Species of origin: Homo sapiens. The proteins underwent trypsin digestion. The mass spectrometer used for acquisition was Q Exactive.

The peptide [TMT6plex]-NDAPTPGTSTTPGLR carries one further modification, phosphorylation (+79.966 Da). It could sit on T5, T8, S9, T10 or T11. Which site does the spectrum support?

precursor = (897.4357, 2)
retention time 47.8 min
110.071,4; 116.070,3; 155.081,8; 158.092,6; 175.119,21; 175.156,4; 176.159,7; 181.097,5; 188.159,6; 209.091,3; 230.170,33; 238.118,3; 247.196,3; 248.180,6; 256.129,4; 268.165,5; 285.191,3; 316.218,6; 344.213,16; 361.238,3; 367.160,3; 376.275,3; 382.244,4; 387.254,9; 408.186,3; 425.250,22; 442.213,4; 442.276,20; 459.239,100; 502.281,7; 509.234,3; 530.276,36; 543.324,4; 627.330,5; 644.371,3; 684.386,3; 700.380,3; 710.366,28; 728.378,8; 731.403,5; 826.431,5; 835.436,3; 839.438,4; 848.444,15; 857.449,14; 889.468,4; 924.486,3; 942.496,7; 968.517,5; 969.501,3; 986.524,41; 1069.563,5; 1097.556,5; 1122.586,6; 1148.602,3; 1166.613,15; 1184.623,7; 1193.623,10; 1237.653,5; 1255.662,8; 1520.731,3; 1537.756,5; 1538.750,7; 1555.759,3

Ion evidence (y(9) at 889.468 and y(10) at 986.524) fits T5, not T8. Modification at T5 explains y(7) at 731.403, y(9) at 889.468 and y(10) at 986.524; modification at S9 does not. What is seen for y(7) at 731.403, y(9) at 889.468 and y(10) at 986.524 fits T5 and does not fit T10. [TMT6plex]-NDAPT[Phospho]PGTSTTPGLR, with T5 as the site.

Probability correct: 99%
Peak identities: 459.24 [b(2)], 986.52 [y(10)], 530.28 [b(3)], 230.17 [intact tag], 710.37 [b(5)-H3PO4], 425.25 [y(4)-NH3], 175.12 [y(1)], 442.28 [y(4)], 344.21 [b(1)], 1166.61 [y(12)-H3PO4], 848.44 [p-H3PO4^2], 155.08 [internal PG], 502.28 [a(3)], 158.09 [y(1)-NH3], 316.22 [a(1)], 731.40 [y(7)], 627.33 [b(4)], 268.17 [internal PGL], 1237.65 [y(13)-H3PO4], 968.52 [y(10)-H2O], 1069.56 [y(11)-H3PO4], 889.47 [y(9)], 543.32 [y(5)], 256.13 [internal PGT], 442.21 [b(2)-NH3], 644.37 [y(6)], 238.12 [internal PGT-H2O], 969.50 [y(10)-NH3]